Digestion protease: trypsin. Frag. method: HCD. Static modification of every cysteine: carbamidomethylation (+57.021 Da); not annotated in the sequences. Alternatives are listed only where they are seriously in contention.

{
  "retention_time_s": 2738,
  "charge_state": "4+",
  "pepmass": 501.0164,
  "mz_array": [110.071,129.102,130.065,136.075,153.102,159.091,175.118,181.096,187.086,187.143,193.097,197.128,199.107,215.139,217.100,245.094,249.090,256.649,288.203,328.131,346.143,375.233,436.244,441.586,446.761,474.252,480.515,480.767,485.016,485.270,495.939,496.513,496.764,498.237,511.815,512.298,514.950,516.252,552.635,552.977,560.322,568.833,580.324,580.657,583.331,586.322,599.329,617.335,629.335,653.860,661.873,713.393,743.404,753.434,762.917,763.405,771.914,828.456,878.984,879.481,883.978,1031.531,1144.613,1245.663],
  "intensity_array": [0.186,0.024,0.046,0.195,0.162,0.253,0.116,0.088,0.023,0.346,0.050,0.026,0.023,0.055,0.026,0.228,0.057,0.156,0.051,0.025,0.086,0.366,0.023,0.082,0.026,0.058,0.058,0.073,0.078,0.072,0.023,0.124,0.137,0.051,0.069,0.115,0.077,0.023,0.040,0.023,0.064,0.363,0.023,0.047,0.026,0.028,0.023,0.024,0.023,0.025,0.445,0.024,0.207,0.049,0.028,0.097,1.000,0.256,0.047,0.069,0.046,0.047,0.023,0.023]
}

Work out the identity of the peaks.
175.118 is y(1), 288.203 is y(2), 375.233 is y(3), 512.298 is y(4), 256.649 is y(4)(2+), 583.331 is y(5), 753.434 is y(7), 511.815 is y(9)(2+), 568.833 is y(10)(2+), 661.873 is y(11)(2+), 441.586 is y(11)(3+), 743.404 is y(12)(2+), 495.939 is y(12)(3+), 771.914 is y(13)(2+), 514.950 is y(13)(3+), 828.456 is y(14)(2+), 552.635 is y(14)(3+), 878.984 is y(15)(2+), 586.322 is y(15)(3+), 245.094 is b(2), 346.143 is b(3), 516.252 is b(5), 446.761 is y(8)-NH3(2+), 560.322 is y(10)-NH3(2+), 762.917 is y(13)-H2O(2+), 763.405 is y(13)-NH3(2+), 181.096 is b(2)-CH4SO, 328.131 is b(3)-H2O, 498.237 is b(5)-H2O, 217.100 is a(2), 485.016 is parent-CH4SO(4+), 496.513 is parent-H2O(4+), 496.764 is parent-NH3(4+), 187.143 is internal TL-CO, 197.128 is internal TL-H2O, 215.139 is internal TL, 249.090 is internal M(+15.99)T, 110.071 is immonium H, 136.075 is immonium Y, 159.091 is immonium W, 485.270 is parent-CH4SO(4+)+i, 879.481 is y(15)(2+)+i

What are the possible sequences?
PM(+15.99)TLGYWNIRGLAHSIR
Estimated confidence: 99%

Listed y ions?
y1, y2, y3, y4, y5, y7, y9, y10, y11, y12, y13, y14 and y15.

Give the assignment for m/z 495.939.
The ion y(12)(3+) accounts for m/z 495.939: the last 12 residues (YWNIRGLAHSIR), charge 3+.

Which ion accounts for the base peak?
It is y(13)(2+) at m/z 771.914: the last 13 residues (GYWNIRGLAHSIR), charge 2+.